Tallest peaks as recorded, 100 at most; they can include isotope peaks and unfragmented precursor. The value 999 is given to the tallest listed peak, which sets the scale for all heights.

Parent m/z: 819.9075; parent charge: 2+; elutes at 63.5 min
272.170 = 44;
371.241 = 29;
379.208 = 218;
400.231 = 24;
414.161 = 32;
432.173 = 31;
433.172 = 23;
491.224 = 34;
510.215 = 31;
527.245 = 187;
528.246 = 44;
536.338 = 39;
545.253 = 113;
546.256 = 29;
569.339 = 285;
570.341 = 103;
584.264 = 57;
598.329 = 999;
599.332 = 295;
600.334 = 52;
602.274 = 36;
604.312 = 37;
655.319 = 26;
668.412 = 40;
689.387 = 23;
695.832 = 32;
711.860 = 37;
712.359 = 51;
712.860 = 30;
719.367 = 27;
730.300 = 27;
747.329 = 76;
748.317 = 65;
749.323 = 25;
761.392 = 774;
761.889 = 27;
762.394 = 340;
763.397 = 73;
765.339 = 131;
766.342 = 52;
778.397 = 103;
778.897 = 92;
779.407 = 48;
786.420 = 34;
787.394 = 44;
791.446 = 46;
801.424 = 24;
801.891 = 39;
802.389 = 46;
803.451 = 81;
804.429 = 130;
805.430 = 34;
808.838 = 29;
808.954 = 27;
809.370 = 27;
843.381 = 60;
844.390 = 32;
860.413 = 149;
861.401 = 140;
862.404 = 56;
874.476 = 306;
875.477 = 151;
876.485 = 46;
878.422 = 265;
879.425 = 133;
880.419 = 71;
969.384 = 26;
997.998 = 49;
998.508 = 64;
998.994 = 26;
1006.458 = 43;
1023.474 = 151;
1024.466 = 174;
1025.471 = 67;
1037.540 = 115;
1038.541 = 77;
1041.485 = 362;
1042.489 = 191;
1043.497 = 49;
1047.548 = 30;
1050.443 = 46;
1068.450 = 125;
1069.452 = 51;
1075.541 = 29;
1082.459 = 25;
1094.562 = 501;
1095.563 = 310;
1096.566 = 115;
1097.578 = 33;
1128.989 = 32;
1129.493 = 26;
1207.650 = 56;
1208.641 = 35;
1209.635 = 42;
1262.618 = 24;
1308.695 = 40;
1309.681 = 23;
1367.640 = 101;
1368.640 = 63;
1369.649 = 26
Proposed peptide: SNETIGYLYPTGAPR
Assignment confidence: firm
Modifications: none
Chemical formula: C73H111N19O24
Calculated monoisotopic mass: 1637.8049 Da
Mass error: -2.7 ppm
Intensity explained: 72%
Cleavages seen: 10 of 14
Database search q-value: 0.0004
Residues the ladder does not order: S1-N2, P10-T11, G12-A13, P14-R15
Ion assignments: y(2) 272.17; y(4) 400.23; b(4)-H2O 414.16; b(4) 432.17; b(5)-H2O 527.25; b(5)-H2O isotope 528.25; b(5) 545.25; b(5) isotope 546.26; b(6)-H2O 584.26; y(6) 598.33; y(6) isotope 599.33; y(6) 2nd isotope 600.33; b(6) 602.27; y(13)++ 719.37; b(7)-H2O 747.33; b(7)-NH3 748.32; b(7)-NH3 isotope 749.32; y(7) 761.39; y(7) isotope 762.39; y(7) 2nd isotope 763.40; b(7) 765.34; b(7) isotope 766.34; b(8)-H2O 860.41; b(8)-NH3 861.40; b(8)-NH3 isotope 862.40; y(8) 874.48; y(8) isotope 875.48; y(8) 2nd isotope 876.49; b(8) 878.42; b(8) isotope 879.43; b(9)-H2O 1023.47; b(9)-NH3 1024.47; b(9)-NH3 isotope 1025.47; y(9) 1037.54; y(9) isotope 1038.54; b(9) 1041.49; b(9) isotope 1042.49; b(9) 2nd isotope 1043.50; y(10) 1094.56; y(10) isotope 1095.56; y(10) 2nd isotope 1096.57; y(10) 3rd isotope 1097.58; y(11) 1207.65; y(12) 1308.70; b(13) 1367.64; b(13) isotope 1368.64; b(13) 2nd isotope 1369.65

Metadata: enzyme=trypsin. Setup: LTQ Orbitrap Velos, CID.